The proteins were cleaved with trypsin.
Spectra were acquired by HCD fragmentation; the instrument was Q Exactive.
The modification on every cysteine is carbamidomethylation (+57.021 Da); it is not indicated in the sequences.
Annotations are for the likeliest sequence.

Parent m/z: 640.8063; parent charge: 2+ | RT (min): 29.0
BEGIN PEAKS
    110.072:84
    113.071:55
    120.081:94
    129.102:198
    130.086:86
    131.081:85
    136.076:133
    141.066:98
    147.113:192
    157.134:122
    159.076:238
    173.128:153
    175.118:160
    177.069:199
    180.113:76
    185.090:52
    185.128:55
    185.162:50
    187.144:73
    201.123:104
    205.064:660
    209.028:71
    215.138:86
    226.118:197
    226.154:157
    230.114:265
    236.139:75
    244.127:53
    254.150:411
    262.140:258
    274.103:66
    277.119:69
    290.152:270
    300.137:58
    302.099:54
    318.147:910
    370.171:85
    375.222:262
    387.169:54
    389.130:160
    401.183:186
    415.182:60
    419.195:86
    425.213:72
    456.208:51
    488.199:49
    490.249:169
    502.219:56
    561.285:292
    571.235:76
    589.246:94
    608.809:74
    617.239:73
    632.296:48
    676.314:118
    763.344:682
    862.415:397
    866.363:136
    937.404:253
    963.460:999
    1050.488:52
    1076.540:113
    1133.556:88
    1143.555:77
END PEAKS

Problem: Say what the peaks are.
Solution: y1 +K = 147.113, y2 +D = 262.140, y3 +L = 375.222, y4 +D = 490.249, y5 +A = 561.285, y6 +D = 676.314, y7 +S = 763.344, y8 +V = 862.415, y9 +T = 963.460, y10 +I = 1076.540, y11 +G = 1133.556, b2 +M[Oxidation]G = 205.064, b3 +I = 318.147, b4 +T = 419.195, y1-H2O = 129.102, y1-NH3 = 130.086, y2-H2O = 244.127, b2-CH4SO = 141.066, b3-CH4SO = 254.150, b3-H2O = 300.137, b4-H2O = 401.183, a2 = 177.069, a3 = 290.152, precursor-CH4SO^2+ = 608.809, precursor-NH3^2+ = 632.296, int TV-CO = 173.128, int IT-CO = 187.144, int TV = 201.123, int IT = 215.138, int SDA = 274.103, int DAD = 302.099, int SDAD = 389.130, int DADL = 415.182

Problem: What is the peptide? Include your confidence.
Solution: M[Oxidation]GITVSDADLDK, probability 0.99